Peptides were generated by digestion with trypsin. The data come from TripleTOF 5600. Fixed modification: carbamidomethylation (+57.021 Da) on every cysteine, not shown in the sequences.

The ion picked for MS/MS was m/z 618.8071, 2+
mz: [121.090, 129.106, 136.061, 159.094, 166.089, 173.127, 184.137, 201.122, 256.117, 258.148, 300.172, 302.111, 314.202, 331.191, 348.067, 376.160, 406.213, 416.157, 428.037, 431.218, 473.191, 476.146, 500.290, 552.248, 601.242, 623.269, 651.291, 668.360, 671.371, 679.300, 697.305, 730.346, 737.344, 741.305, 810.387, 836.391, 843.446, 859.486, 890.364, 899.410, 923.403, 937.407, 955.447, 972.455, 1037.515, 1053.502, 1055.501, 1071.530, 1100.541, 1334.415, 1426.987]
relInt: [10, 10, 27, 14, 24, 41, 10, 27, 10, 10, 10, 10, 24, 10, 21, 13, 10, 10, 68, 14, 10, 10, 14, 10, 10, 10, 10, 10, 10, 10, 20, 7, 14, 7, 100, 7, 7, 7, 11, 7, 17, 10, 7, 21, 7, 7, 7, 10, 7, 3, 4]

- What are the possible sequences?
  * TVLWNGPM(+15.99)GVF (95%)

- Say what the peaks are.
  159.094 → immonium W
166.089 → y1
173.127 → a2
201.122 → b2
314.202 → b3
416.157 → internal NGPM(+15.99)
500.290 → b4
923.403 → y8
955.447 → b9-NH3
972.455 → b9
1053.502 → b10-H2O
1071.530 → b10

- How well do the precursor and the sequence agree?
  The calculated m/z comes out at 618.8077, for an error of -1.0 ppm.